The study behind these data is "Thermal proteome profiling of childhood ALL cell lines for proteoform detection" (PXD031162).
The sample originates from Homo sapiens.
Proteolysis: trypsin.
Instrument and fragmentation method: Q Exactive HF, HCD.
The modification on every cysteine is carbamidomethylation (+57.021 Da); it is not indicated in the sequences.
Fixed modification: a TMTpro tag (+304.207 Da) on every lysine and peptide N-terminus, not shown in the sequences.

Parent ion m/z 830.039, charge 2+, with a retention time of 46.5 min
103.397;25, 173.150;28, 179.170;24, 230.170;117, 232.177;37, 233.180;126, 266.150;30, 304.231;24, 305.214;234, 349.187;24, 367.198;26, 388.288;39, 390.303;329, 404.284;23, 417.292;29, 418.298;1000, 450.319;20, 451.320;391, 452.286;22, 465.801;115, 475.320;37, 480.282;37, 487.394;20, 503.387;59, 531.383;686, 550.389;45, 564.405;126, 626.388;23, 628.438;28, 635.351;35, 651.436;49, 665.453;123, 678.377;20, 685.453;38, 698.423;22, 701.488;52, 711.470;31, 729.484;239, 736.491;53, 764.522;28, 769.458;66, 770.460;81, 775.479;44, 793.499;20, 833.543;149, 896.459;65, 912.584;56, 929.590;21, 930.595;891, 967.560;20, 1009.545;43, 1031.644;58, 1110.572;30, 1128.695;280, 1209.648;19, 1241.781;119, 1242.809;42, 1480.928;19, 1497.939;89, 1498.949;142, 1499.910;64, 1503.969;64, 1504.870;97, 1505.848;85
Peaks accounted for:
266.150: int PPA
305.214: whole tag
367.198: int TPPA
390.303: a1
418.298: b1
451.320: y1
465.801: y6++
480.282: int PPATL
503.387: a2
531.383: b2
564.405: y2
628.438: b3
665.453: y3
701.488: a4
711.470: b4-H2O
729.484: b4
736.491: y4
833.543: y5
912.584: y6-H2O
930.595: y6
1031.644: y7
1128.695: y8
1241.781: y9
Possible sequences: {"ILPTPPATLK": "99%"}
Molecular formula: C66[13C]14H137N13[15N]4O19
Monoisotopic mass: 1658.0628 Da
Cleavages seen: 9 of 9
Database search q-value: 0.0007
From protein: Inositol hexakisphosphate and diphosphoinositol-pentakisphosphate kinase 2 (PPIP5K2, O43314)
Protein positions: 1189-1198
Organism: Homo sapiens
Observed mass: 1658.063 Da
Probably co-isolated: LGCFNLTVK/2 at m/z 830.49, with b2 475.320, y2 550.389, b3 635.351, y3 651.436, y4 764.522, b5 896.459, b6 1009.545